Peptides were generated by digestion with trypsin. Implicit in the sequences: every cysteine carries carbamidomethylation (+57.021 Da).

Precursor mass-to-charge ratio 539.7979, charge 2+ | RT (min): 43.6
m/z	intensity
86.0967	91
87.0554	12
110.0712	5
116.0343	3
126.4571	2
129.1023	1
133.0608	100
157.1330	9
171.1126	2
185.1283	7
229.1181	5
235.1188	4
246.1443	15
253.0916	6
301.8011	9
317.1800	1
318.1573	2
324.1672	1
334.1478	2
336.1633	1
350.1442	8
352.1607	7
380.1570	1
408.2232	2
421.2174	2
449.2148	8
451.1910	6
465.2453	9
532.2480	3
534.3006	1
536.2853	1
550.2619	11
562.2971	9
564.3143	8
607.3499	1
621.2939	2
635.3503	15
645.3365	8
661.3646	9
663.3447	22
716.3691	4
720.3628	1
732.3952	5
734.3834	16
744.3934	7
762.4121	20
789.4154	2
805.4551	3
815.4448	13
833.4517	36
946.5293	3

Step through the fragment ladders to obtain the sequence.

The precursor ion (m/z 539.7979, charge 2+) has a neutral mass of 1077.581 Da.

Here is the y series, read from the C-terminus and starting from water plus a proton (19.018):
y1 133.0608: +114.0430 = N
y2 246.1443: +113.0835 = L/I
y3 317.1800: +71.0357 = A
From the end of the y ladder to the whole peptide (MH+): 761.41 = a gap, left open

b series, N-terminal residue first, counted from a proton (1.007):
b ion 336.1633: +335.1560 = a gap, left open
b ion 451.1910: +115.0277 = D
b ion 550.2619: +99.0709 = V
b ion 663.3447: +113.0828 = L/I
b ion 762.4121: +99.0674 = V
b ion 833.4517: +71.0396 = A
b ion 946.5293: +113.0776 = L/I
The last b ion falls 114.05 short of MH+ minus water, which corresponds to N

That gives {335.1560}DVLVALN; these steps do not settle the rest. I and L are not distinguished.

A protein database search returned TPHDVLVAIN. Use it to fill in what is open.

TPH weighs 335.159, for the gap of 335.1560.
Whole peptide: calculated 1077.582 Da, measured 1077.581.

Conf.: 99%
Interpreted peaks: 86.0967 = imm L/I | 87.0554 = imm N | 110.0712 = imm H | 116.0343 = y1-NH3 | 133.0608 = y1 | 157.1330 = int(AI-CO) | 171.1126 = a2 | 185.1283 = int(AI) | 229.1181 = y2-NH3 | 235.1188 = int(PH) | 246.1443 = y2 | 253.0916 = int(HD) | 317.1800 = y3 | 318.1573 = b3-H2O | 336.1633 = b3 | 350.1442 = int(PHD) | 352.1607 = int(HDV) | 408.2232 = b8-H2O²⁺ | 449.2148 = int(PHDV) | 451.1910 = b4 | 465.2453 = int(HDVL) | 532.2480 = b5-H2O | 550.2619 = b5 | 562.2971 = int(PHDVL) | 635.3503 = a6 | 645.3365 = b6-H2O | 661.3646 = int(PHDVLV) | 663.3447 = b6 | 744.3934 = b7-H2O | 762.4121 = b7 | 805.4551 = a8 | 815.4448 = b8-H2O | 833.4517 = b8 | 946.5293 = b9